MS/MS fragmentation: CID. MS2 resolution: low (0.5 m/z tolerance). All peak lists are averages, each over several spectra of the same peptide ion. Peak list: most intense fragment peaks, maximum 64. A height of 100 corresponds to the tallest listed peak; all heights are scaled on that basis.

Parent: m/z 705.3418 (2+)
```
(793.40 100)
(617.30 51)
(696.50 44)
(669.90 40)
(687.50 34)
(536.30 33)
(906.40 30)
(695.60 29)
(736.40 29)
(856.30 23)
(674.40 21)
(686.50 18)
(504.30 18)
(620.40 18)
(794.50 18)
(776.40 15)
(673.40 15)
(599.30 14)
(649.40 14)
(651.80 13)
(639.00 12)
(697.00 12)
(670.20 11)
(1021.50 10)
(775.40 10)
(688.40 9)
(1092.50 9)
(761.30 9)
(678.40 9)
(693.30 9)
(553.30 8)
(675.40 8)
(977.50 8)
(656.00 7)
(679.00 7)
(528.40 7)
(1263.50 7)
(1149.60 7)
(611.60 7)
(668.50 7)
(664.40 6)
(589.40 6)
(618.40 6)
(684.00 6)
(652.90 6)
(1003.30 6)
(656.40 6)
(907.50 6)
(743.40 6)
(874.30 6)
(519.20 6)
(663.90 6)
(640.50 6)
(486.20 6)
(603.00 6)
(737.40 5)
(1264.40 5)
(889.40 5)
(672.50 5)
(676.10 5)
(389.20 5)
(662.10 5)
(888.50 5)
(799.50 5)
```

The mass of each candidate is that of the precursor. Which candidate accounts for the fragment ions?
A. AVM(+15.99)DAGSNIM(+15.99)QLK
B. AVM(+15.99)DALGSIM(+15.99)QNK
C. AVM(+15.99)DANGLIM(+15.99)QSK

Option B: AVM(+15.99)DALGSIM(+15.99)QNK. b and y ions matched to peaks: 7 for A, 18 for B and 9 for C.

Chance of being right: 0.99
Matched peaks: y3+ (389.20), y4+ (536.30), y5+ (649.40), y6+ (736.40), y7+ (793.40), y8+ (906.40), y9+ (977.50), y10+ (1092.50), y11++ (620.40), y12++ (669.90), b5+ (504.30), b6+ (617.30), b7+ (674.40), b8+ (761.30), b10+ (1021.50), b11+ (1149.60), b12+ (1263.50), y4-NH3+ (519.20), y7-H2O+ (775.40), y7-NH3+ (776.40), y8-H2O+ (888.50), y8-NH3+ (889.40), b5-H2O+ (486.20), b6-H2O+ (599.30), b7-H2O+ (656.40), b8-H2O+ (743.40), a6+ (589.40), prec-H2O++ (696.50), b6+ isotope (618.40), b7+ isotope (675.40), y6+ isotope (737.40), y7+ isotope (794.50), y8+ isotope (907.50), b12+ isotope (1264.40)